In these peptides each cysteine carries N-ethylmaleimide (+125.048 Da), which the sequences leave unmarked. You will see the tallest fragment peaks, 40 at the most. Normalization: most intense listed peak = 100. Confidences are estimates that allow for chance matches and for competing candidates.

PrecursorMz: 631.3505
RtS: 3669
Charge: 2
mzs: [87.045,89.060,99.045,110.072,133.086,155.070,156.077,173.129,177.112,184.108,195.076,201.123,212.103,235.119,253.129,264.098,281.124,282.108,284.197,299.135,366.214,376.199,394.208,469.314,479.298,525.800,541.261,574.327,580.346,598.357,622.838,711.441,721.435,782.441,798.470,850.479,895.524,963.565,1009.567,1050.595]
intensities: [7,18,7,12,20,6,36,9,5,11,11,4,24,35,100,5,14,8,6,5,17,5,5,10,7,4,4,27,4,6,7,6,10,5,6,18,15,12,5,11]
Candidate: NPSLEK[+114.0429]LLPH
Probability: 0.99
Formula: C56H92N16O17; Precursor mass error: +3.0 ppm; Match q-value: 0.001; Source protein: Large ribosomal subunit protein uL10 (rplp-0, Q93572); Protein positions: 72-81; Termini: one end was not made by the enzyme; Residues whose order the peaks leave open: none
Fragment annotation: y1 (156.077), y2 (253.129), y3 (366.214), y4 (479.298), y5 (721.435), y6 (850.479), y7 (963.565), y8 (1050.595), y8 2+ (525.800), y9 2+ (574.327), b2 (212.103), b3 (299.135), b5 (541.261), b8 (1009.567), y2-H2O (235.119), b2-NH3 (195.076), b3-H2O (281.124), b3-NH3 (282.108), b4-H2O (394.208), a2 (184.108), precursor-NH3 2+ (622.838), int(SL-CO) (173.129), int(SL) (201.123), int(K[+114.0429]LL) (469.314), int(LEK[+114.0429]L) (598.357), int(PSLEK[+114.0429]L) (782.441), immonium H (110.072)

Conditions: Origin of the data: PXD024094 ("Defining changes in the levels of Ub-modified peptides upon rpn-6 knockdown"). Source organism: Caenorhabditis elegans. Study of how proteasome loss changes ubiquitinated peptides in young adult Caenorhabditis elegans. Day-5 adult worms were fed control vector RNAi or rpn-6 RNAi, and diGly-modified peptides were enriched and quantified label-free. Conditions of this sample: material: whole worms; genotype: wild type; time: day 5 of adulthood; extract: diGly (K-ε-GG) peptide enrichment; treatment: rpn-6 RNAi. The peptides come from proteins digested with trypsin. Note that the data were acquired on Q Exactive HF with HCD fragmentation.